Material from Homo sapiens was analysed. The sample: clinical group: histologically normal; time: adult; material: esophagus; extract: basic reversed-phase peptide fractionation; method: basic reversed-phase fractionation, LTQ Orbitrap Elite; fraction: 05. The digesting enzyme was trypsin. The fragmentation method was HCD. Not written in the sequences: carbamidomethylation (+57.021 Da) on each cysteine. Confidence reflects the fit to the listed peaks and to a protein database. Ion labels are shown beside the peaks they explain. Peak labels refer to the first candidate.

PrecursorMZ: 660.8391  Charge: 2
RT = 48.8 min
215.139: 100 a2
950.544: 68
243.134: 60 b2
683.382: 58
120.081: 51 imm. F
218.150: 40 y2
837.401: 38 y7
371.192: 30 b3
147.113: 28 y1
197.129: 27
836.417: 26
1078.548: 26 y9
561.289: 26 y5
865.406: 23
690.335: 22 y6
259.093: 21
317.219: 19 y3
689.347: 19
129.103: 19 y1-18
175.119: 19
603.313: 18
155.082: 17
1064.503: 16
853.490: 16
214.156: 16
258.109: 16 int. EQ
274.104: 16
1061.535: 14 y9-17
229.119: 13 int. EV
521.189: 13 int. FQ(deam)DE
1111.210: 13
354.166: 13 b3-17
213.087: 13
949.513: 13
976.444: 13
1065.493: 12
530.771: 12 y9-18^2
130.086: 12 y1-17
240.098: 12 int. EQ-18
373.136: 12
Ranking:
1. LEQLFQ(deam)DEVAK | 90%
2. LEQ(deam)LFQDEVAK | 5%
Elemental formula: C59H93N13O21
Error: +2.1 ppm
Intensity explained: 56%
Cleavages seen: 8 of 10
Protein: Plectin (PLEC, Q15149)
Protein positions: 2653-2663
Species: Homo sapiens
Observed mass: 1319.664 Da